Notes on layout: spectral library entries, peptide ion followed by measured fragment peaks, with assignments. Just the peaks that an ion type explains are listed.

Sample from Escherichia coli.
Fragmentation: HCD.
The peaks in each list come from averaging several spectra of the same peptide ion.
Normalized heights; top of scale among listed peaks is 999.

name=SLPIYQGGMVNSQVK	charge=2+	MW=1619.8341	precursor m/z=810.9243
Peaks
129.102 : 142 y1-18 / 130.086 : 99 y1-17 / 136.076 : 306 immonium Y / 147.113 : 196 y1 / 173.128 : 470 a2
186.087 : 33 int. QG / 201.123 : 215 b2 / 214.119 : 56 int. VN / 216.098 : 44 int. SQ / 228.134 : 36 int. QV
228.171 : 61 y2-18 / 246.181 : 119 y2 / 270.181 : 34 a3 / 280.165 : 63 b3-18 / 292.129 : 191 int. YQ
298.176 : 401 b3 / 330.141 : 41 int. NSQ / 374.206 : 356 int. PIY / 383.265 : 61 a4 / 393.250 : 72 b4-18
411.260 : 99 b4 / 461.275 : 147 y4 / 502.266 : 234 int. PIYQ / 515.258 : 40 y10-18^2+ / 556.313 : 44 b5-18
558.288 : 34 y5-17 / 559.288 : 44 int. PIYQG / 575.315 : 263 y5 / 605.798 : 66 y11^2+ / 674.385 : 173 y6
710.866 : 496 y13^2+ / 805.426 : 81 y7 / 862.444 : 221 y8 / 902.442 : 39 y9-17 / 919.466 : 999 y9
1029.512 : 69 b10-17 / 1030.500 : 326 y10-17 / 1047.525 : 381 y10 / 1193.565 : 66 y11-17 / 1210.589 : 861 y11
1323.673 : 110 y12 / 1420.726 : 137 y13
How sure: very high, 99%

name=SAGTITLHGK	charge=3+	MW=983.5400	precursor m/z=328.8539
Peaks
74.060 : 167 y1^2+ / 84.081 : 237 immonium K-17 / 86.097 : 999 immonium L/I / 110.071 : 313 immonium H / 129.102 : 236 y1-18
131.081 : 950 a2 / 147.113 : 81 y1 / 159.077 : 315 b2 / 204.135 : 119 y2 / 341.193 : 230 y3
352.198 : 60 int. TLH / 454.277 : 58 y4 / 555.325 : 230 y5 / 668.410 : 89 y6
How sure: very high, 99%

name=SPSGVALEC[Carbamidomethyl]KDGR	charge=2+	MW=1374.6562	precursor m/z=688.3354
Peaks
112.087 : 135 immonium R-17 / 157.097 : 477 a2 / 175.119 : 999 y1 / 185.092 : 415 b2 / 232.141 : 885 y2
242.113 : 127 int. PSG / 254.114 : 182 b3-18 / 311.135 : 184 b4-18 / 315.167 : 154 int. SGVA / 329.146 : 276 b4
347.167 : 184 y3 / 400.220 : 397 a5 / 410.201 : 144 b5-18 / 428.213 : 270 b5 / 474.730 : 135 y8^2+
475.261 : 205 y4 / 481.241 : 122 b6-18 / 499.250 : 156 b6 / 515.260 : 181 b10^2+ / 552.777 : 168 y10^2+
596.292 : 206 y11^2+ / 635.293 : 221 y5 / 644.820 : 333 y12^2+ / 679.330 : 217 precursor-18^2+ / 679.817 : 297 precursor-17^2+
680.310 : 236 precursor-17^2+ isotope / 764.336 : 343 y6 / 877.418 : 402 y7 / 948.457 : 859 y8 / 1047.518 : 135 y9
1144.521 : 106 b11 / 1191.574 : 298 y11
How sure: very high, 99%

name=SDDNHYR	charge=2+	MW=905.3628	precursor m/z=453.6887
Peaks
110.071 : 606 immonium H / 112.087 : 132 immonium R-17 / 136.076 : 88 immonium Y / 158.093 : 204 y1-17 / 175.072 : 311 a2
175.119 : 999 y1 / 185.056 : 93 b2-18 / 203.067 : 330 b2 / 252.110 : 96 int. NH / 286.633 : 100 y4-17^2+
295.147 : 106 y4^2+ / 318.094 : 79 b3 / 321.156 : 102 y2-17 / 338.183 : 693 y2 / 344.146 : 130 y5-17^2+
352.659 : 83 y5^2+ / 367.137 : 89 int. DNH / 410.173 : 79 y6^2+ / 458.215 : 90 y3-17 / 475.241 : 340 y3
572.256 : 127 y4-17 / 589.287 : 353 y4 / 687.287 : 113 y5-17 / 704.310 : 279 y5 / 819.339 : 136 y6
How sure: very high, 99%

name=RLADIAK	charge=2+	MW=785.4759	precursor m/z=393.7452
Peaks
84.081 : 500 immonium K-17 / 86.097 : 958 immonium L/I / 101.108 : 58 immonium K / 112.087 : 30 immonium R-17 / 129.102 : 714 y1-18
130.086 : 530 y1-17 / 147.113 : 916 y1 / 200.139 : 71 y2-18 / 201.123 : 44 y2-17 / 218.150 : 313 y2
331.234 : 224 y3 / 341.229 : 15 b3 / 439.230 : 55 b4-17 / 456.256 : 999 b4 / 517.299 : 13 y5
552.315 : 21 b5-17 / 569.340 : 446 b5 / 612.383 : 204 a6 / 630.382 : 12 y6 / 640.377 : 389 b6
How sure: very high, 99%

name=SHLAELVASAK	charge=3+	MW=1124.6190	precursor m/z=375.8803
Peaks
84.045 : 99 immonium E-18 / 84.081 : 232 immonium K-17 / 86.097 : 999 immonium L/I / 101.108 : 21 immonium K / 102.055 : 113 immonium E
110.072 : 134 immonium H / 129.102 : 373 y1-18 / 130.086 : 201 y1-17 / 143.118 : 135 int. VA-28 / 147.113 : 450 y1
157.133 : 55 int. LA-28 / 171.113 : 87 int. VA / 185.129 : 41 int. LA / 185.165 : 66 int. LV-28 / 188.613 : 24 y4^2+
197.104 : 26 a2 / 200.139 : 62 y2-18 / 201.123 : 67 y2-17 / 213.160 : 28 int. LV / 218.150 : 279 y2
225.098 : 394 b2 / 238.147 : 38 y5^2+ / 240.134 : 31 int. VAS-18 / 251.150 : 39 int. HL / 258.145 : 34 int. VAS
287.172 : 26 y3-18 / 305.182 : 320 y3 / 320.172 : 32 b3-18 / 338.182 : 345 b3 / 358.208 : 172 y4-18
409.219 : 229 b4 / 475.288 : 262 y5 / 510.267 : 77 a5 / 520.250 : 48 b5-18 / 538.262 : 522 b5
588.374 : 35 y6 / 623.351 : 64 a6 / 633.335 : 69 b6-18 / 651.345 : 260 b6
How sure: very high, 99%